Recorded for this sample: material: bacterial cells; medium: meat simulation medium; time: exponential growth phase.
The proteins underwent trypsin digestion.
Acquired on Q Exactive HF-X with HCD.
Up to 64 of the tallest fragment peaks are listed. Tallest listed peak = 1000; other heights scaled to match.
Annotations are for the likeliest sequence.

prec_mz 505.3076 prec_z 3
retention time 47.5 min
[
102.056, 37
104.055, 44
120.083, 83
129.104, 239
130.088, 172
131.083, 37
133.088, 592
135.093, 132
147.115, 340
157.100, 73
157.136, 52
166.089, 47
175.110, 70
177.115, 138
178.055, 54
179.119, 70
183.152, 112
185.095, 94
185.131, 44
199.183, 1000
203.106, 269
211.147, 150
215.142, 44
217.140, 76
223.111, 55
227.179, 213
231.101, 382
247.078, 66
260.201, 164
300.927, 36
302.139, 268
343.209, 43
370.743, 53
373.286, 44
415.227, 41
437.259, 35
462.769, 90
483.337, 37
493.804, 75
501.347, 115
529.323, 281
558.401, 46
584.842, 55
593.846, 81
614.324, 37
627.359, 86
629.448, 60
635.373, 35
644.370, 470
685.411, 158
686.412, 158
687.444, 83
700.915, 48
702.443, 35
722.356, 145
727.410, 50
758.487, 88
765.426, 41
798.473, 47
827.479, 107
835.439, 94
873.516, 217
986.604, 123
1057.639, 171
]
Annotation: y1 = 147.12; y2 = 260.20; y3 = 373.29; y5 = 501.35; y6 = 629.45; y7 = 758.49; y8 = 873.52; y8^2 = 437.26; y9 = 986.60; y9^2 = 493.80; y10 = 1057.64; y10^2 = 529.32; y11^2 = 593.85; y12^2 = 644.37; y13^2 = 700.92; b2 = 227.18; y1-H2O = 129.10; y1-NH3 = 130.09; y7-H2O^2 = 370.74; y11-H2O^2 = 584.84; a2 = 199.18; int. AL-CO = 157.14; int. AL = 185.13; int. TE-CO = 203.11; int. IT = 215.14; int. TE = 231.10; int. TEA = 302.14; int. ITEA = 415.23; imm E = 102.06
Top candidate: LITEALDEKGALLK
Confidence: high
Mods: none | Calculated monoisotopic mass: 1512.8763 Da | Precursor error: +16.3 ppm | Share of listed intensity explained: 62% | Source protein: Isoleucine--tRNA ligase (ileS, A0AAW8R899) | Location: 371-384 | Observed mass: 1512.901 Da